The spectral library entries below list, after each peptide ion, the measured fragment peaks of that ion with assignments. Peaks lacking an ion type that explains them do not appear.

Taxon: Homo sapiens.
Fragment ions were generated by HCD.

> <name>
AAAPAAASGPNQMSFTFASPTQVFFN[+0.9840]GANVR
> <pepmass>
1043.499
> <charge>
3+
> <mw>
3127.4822
    120.081,"666" "immonium F"
    143.082,"130" "b2"
    169.097,"220" "AP internal"
    175.119,"199" "y1"
    214.119,"130" "b3"
    240.135,"263" "AAP internal"
    309.156,"173" "PTQ-H2O internal"
    311.172,"416" "b4"
    327.167,"313" "PTQ internal"
    382.209,"278" "b5"
    398.204,"90" "PAAAS internal"
    426.235,"102" "PTQV internal"
    453.246,"379" "b6"
    459.267,"95" "y4"
    516.289,"811" "y5"
    524.284,"241" "b7"
    611.318,"135" "b8"
    631.317,"647" "y6"
    675.845,"174" "y12²⁺"
    719.358,"138" "y13²⁺"
    778.384,"595" "y7"
    925.452,"999" "y8"
    1007.489,"127" "b12"
    1024.521,"390" "y9"
    1138.531,"125" "b13"
    1152.573,"127" "y10"
    1253.634,"158" "y11"
    1350.681,"948" "y12"
    1437.715,"430" "y13"
    1508.757,"212" "y14"
    1655.810,"96" "y15"
Assignment confidence: almost certain